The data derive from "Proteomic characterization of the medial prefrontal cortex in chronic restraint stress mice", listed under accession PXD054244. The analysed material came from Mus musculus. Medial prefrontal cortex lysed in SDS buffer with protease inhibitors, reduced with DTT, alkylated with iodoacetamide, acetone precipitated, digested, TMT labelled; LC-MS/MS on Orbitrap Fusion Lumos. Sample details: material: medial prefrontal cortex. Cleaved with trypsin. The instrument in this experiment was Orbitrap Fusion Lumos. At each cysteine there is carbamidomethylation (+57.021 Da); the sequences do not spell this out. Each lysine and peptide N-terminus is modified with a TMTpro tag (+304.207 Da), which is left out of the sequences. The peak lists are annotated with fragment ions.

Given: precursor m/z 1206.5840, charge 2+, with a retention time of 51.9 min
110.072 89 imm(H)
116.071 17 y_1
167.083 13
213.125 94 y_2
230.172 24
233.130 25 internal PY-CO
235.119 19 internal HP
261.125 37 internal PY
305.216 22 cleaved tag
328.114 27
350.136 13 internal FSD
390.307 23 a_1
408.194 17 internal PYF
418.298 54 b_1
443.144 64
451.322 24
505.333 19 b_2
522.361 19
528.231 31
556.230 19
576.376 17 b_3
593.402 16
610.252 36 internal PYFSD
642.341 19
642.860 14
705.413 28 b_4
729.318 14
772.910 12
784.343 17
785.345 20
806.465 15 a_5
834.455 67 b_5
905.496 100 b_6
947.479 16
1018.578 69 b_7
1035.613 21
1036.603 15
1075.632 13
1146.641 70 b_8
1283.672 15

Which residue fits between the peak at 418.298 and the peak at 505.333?
The distance between the peaks is 87.035, which fits the residue mass of serine (S), 87.032.

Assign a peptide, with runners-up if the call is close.
ISAEEALQHPYFSDFCPP
How sure: 0.99
Competing matches: none

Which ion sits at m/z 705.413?
m/z 705.413 is labelled b_4, which refers to the first 4 residues (ISAE), charge 1+.